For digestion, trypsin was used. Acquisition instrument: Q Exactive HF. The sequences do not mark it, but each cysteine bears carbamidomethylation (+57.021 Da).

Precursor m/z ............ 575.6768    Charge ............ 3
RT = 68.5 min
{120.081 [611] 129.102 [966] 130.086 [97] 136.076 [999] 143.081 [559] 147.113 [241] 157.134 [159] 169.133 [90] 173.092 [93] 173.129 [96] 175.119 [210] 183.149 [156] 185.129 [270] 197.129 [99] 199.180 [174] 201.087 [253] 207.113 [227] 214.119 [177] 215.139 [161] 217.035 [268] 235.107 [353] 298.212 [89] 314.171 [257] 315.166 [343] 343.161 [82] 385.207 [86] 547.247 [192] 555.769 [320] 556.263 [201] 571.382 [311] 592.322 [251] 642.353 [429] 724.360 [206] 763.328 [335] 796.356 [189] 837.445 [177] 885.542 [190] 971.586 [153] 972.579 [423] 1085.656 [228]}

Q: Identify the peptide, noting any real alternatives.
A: AAAELALISGQ(deam)KPLITK (95%)

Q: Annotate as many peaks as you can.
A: y_1 147.11 | y_5 571.38 | y_8 885.54 | y_9 972.58 | y_10 1085.66 | b_2 143.08 | b_3 214.12 | b_4 343.16 | y_1-H2O 129.10 | y_1-NH3 130.09 | a_4 315.17 | internal LAL 298.21 | internal AEL 314.17 | internal AAEL 385.21